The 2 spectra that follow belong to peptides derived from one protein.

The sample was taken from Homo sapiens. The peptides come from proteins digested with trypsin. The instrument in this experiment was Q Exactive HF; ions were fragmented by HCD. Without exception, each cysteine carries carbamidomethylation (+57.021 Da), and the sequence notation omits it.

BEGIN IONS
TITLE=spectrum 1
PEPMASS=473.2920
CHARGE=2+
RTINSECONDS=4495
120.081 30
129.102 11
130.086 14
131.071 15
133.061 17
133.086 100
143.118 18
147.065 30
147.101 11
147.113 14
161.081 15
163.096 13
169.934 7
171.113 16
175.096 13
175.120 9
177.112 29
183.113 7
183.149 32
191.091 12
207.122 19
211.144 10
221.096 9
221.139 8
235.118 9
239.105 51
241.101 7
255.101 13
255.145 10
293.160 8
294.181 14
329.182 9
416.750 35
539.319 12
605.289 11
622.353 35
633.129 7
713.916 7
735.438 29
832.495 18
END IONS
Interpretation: LPLTNLFK (0.99)
Matched peaks:
- 622.353: y5
- 416.750: y7^2
- 183.149: a2
- 120.081: imm. F
- 735.438: y6
- 832.495: y7
- 294.181: y2
- 130.086: y1-NH3
- 147.113: y1
- 539.319: b5
- 129.102: y1-H2O
- 211.144: b2
- 329.182: internal-LTN

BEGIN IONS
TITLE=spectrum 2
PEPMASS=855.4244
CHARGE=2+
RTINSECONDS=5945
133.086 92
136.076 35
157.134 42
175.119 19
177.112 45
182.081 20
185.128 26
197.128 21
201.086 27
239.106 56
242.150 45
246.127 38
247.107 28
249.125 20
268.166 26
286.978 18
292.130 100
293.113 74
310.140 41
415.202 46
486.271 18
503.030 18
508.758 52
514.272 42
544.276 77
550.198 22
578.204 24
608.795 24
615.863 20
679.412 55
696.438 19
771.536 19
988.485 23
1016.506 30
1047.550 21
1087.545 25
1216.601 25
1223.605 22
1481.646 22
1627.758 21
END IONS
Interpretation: VPSMVSTSLNAEALQY (0.99)
Matched peaks:
- 292.130: y2-H2O
- 293.113: y2-NH3
- 415.202: b4
- 514.272: b5
- 310.140: y2
- 136.076: imm. Y
- 1016.506: b10
- 1087.545: b11
- 197.128: b2
- 182.081: y1
- 486.271: a5

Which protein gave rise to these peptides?
Exportin-2 (CSE1L, P55060).

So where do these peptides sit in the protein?
LPLTNLFK (182-189), VPSMVSTSLNAEALQY (943-958).

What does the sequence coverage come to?
Covered: 24 of 971 residues = 2%.